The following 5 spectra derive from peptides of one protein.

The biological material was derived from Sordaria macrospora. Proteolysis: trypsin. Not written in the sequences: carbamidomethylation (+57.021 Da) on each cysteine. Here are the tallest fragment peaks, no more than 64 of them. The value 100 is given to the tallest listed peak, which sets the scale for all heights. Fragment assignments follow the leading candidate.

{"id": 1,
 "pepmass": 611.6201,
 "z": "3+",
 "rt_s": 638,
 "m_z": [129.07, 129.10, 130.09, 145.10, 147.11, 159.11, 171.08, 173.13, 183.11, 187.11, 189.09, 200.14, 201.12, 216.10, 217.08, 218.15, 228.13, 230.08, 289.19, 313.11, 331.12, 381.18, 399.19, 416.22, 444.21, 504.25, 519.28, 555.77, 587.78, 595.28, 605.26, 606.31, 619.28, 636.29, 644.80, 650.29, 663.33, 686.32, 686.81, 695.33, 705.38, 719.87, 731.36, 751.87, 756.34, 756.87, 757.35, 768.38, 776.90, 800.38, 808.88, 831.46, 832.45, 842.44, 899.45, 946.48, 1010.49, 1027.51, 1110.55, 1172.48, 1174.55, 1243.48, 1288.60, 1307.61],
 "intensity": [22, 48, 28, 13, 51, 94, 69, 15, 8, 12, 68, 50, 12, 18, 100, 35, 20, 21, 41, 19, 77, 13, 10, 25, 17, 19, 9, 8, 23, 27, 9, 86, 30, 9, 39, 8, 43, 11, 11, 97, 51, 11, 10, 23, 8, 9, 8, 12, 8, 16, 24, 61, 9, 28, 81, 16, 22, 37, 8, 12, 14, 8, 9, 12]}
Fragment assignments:
147.11 y1 +K
218.15 y2 +A
289.19 y3 +A
145.10 y3++
519.28 y5 +TE
606.31 y6 +S
705.38 y7 +V
842.44 y8 +H
899.45 y9 +G
1027.51 y10 +Q
1174.55 y11 +M[+15.9949]
587.78 y11++
1288.60 y12 +N
644.80 y12++
695.33 y13++ +T
751.87 y14++ +L
808.88 y15++ +N
217.08 b2 +TD
331.12 b3 +N
444.21 b4 +L
129.10 y1-H2O
130.09 y1-NH3
200.14 y2-H2O
201.12 y2-NH3
1010.49 y10-NH3
1110.55 y11-CH4SO
636.29 y12-NH3++
663.33 y13-CH4SO++
686.32 y13-H2O++
686.81 y13-NH3++
719.87 y14-CH4SO++
800.38 y15-NH3++
313.11 b3-H2O
189.09 a2
159.11 VS-CO internal
187.11 VS internal
216.10 TN internal
228.13 NL internal
230.08 DN internal
Rank 1: TDNLTNM[+15.9949]QGHVSTEAAK
Match probability: 0.99

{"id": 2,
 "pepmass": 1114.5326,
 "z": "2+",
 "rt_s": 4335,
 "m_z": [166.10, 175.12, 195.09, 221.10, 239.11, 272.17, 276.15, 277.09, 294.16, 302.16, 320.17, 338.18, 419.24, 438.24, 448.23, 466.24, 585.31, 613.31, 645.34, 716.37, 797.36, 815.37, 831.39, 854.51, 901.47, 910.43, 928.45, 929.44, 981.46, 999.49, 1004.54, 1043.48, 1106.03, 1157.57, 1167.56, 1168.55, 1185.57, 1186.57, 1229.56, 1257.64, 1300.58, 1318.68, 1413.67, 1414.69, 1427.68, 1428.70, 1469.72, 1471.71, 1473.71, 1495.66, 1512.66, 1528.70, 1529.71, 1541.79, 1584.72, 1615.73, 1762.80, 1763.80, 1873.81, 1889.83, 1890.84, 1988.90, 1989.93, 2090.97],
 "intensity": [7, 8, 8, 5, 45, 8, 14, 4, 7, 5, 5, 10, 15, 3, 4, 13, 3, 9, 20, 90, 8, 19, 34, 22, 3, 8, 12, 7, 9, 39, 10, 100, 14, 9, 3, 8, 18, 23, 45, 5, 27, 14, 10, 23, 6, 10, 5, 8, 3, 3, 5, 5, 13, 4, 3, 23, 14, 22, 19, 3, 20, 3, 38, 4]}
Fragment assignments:
175.12 y1 +R
272.17 y2 +P
419.24 y3 +F
645.34 y5 +PE
716.37 y6 +A
831.39 y7 +D
1043.48 y9 +PD
1229.56 y10 +W
1300.58 y11 +A
1413.67 y12 +L
1528.70 y13 +D
1615.73 y14 +S
1762.80 y15 +F
1890.84 y16 +Q
1989.93 y17 +V
2090.97 y18 +T
239.11 b2 +HT
338.18 b3 +V
466.24 b4 +Q
613.31 b5 +F
815.37 b7 +SD
928.45 b8 +L
999.49 b9 +A
1185.57 b10 +W
1512.66 b13 +PDD
1873.81 y16-NH3
221.10 b2-H2O
320.17 b3-H2O
448.23 b4-H2O
797.36 b7-H2O
910.43 b8-H2O
981.46 b9-H2O
1167.56 b10-H2O
1168.55 b10-NH3
1495.66 b13-NH3
438.24 a4
585.31 a5
1157.57 a10
1763.80 y15 13C
Rank 1: HTVQFSDLAWPDDAPEFPR
Match probability: 0.90

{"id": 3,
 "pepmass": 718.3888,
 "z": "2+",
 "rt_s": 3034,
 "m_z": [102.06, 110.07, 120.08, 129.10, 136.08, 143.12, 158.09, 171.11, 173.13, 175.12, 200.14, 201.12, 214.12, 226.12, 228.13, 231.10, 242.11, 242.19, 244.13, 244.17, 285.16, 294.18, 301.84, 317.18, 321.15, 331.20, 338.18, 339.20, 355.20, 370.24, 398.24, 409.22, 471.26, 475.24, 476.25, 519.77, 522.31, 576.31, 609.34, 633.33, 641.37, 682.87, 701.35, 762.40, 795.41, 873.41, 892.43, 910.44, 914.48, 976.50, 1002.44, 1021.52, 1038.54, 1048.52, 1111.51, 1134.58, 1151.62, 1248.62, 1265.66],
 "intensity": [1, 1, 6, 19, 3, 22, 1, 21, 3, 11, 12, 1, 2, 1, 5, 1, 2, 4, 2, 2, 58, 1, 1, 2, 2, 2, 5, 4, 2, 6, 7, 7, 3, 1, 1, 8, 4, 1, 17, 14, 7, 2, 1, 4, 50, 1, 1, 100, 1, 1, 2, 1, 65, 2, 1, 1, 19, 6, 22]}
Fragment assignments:
175.12 y1 +R
338.18 y2 +Y
409.22 y3 +A
522.31 y4 +L
609.34 y5 +S
795.41 y6 +W
910.44 y7 +D
1038.54 y8 +K
519.77 y8++
1151.62 y9 +L
576.31 y9++
1265.66 y10 +N
633.33 y10++
682.87 y11++ +V
171.11 b2 +AV
285.16 b3 +N
398.24 b4 +L
641.37 b6 +KD
914.48 b8 +WS
158.09 y1-NH3
321.15 y2-NH3
892.43 y7-H2O
1021.52 y8-NH3
143.12 a2
370.24 a4
173.13 SL-CO internal
200.14 NL-CO internal
201.12 SL internal
214.12 VN internal
228.13 NL internal
242.19 LK internal
244.13 KD internal
471.26 NLKD internal
136.08 imm Y
Rank 1: AVNLKDWSLAYR
Match probability: 0.99

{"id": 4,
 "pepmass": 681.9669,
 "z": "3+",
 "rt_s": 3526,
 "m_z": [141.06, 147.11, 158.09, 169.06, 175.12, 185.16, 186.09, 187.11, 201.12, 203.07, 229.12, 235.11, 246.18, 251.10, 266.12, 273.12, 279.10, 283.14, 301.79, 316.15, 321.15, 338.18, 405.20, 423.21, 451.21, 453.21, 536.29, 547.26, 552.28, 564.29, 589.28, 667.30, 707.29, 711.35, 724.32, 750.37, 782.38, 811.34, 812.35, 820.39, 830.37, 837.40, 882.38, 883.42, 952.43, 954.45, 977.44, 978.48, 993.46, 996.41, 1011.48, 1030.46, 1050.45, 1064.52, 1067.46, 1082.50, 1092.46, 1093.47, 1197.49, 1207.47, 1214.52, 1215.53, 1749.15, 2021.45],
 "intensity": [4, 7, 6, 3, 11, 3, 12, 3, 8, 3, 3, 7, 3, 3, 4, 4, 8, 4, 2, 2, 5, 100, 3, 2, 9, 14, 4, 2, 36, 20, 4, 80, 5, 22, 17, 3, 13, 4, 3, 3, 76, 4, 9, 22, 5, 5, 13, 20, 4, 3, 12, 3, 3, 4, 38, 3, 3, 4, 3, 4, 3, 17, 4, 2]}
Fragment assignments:
175.12 y1 +R
338.18 y2 +Y
453.21 y3 +D
552.28 y4 +V
667.30 y5 +D
830.37 y6 +Y
977.44 y7 +F
1092.46 y8 +D
186.09 b2 +AN
451.21 b5 +AGH
564.29 b6 +L
724.32 b7 +C
837.40 b8 +I
952.43 b9 +D
1067.46 b10 +D
1214.52 b11 +F
321.15 y2-NH3
812.35 y6-H2O
169.06 b2-NH3
547.26 b6-NH3
707.29 b7-NH3
1197.49 b11-NH3
158.09 a2
423.21 a5
536.29 a6
201.12 ID-CO internal
229.12 ID internal
251.10 YD-CO internal
266.12 AGH internal
279.10 YD internal
Rank 1: ANAGHLCIDDFYDVDYR
Match probability: 0.99

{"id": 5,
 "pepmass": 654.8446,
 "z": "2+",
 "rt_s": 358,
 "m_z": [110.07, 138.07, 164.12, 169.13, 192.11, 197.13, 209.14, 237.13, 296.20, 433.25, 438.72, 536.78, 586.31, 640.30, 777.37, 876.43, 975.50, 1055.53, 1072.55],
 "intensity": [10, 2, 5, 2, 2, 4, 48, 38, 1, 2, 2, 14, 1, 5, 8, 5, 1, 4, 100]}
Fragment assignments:
640.30 y5
777.37 y6 +H
876.43 y7 +V
438.72 y7++
975.50 y8 +V
1072.55 y9 +P
536.78 y9++
586.31 y10++ +V
237.13 b2 +HV
433.25 b4 +PV
1055.53 y9-NH3
209.14 a2
169.13 VP-CO internal
197.13 VP internal
296.20 VPV internal
110.07 imm H
Rank 1: HVPVVHSSQYR
Match probability: 0.99

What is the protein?
DUF6314 domain-containing protein (SMACR_01467, A0A8S8ZS00).

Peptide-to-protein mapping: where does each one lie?
HTVQFSDLAWPDDAPEFPR (8-26), HVPVVHSSQYR (111-121), TDNLTNMQGHVSTEAAK (217-233), ANAGHLCIDDFYDVDYR (642-658), AVNLKDWSLAYR (663-674).

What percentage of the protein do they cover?
76 of 690 residues, which is 11%.